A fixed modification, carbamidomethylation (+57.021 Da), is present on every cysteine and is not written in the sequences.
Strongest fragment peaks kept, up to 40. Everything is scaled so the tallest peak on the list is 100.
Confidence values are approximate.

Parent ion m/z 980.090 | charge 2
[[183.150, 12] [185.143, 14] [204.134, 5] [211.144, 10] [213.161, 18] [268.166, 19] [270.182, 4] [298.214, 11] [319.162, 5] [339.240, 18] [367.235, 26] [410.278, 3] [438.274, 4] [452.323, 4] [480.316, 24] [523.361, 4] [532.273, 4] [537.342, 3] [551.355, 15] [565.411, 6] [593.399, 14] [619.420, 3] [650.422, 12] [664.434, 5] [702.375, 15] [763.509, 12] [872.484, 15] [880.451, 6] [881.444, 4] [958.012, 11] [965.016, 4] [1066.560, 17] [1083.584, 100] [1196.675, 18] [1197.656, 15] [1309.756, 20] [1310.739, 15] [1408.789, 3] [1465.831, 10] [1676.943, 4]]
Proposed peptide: VLAPLGVLLPNGLGLNVDGK [0.99]
Share of listed intensity explained: 75%
Cleavages seen: 11 of 19
Protein: Invasion associated locus B family protein (BruAb1_0488, Q57EQ1)
Protein's organism: Brucella abortus
Matched peaks: internal-PL-CO (183.150); y2+ (204.134); internal-PL (211.144); b2+ (213.161); internal-PLG (268.166); internal-LGV (270.182); y3+ (319.162); internal-PLGV (367.235); internal-LLPN (438.274); internal-PLGVL (480.316); a6+ (523.361); y5+ (532.273); b6+ (551.355); internal-PLGVLL (593.399); b7+ (650.422); y7+ (702.375); b8+ (763.509); y9+ (872.484); y11-NH3+ (1066.560); y11+ (1083.584); y12+ (1196.675); y13+ (1309.756); y14+ (1408.789); y15+ (1465.831)

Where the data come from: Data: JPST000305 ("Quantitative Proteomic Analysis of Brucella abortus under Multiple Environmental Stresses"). Derived from Brucella abortus. Experimental condition: strain: 104-M; material: cells. Protein digestion was performed with trypsin. Acquired on Q Exactive.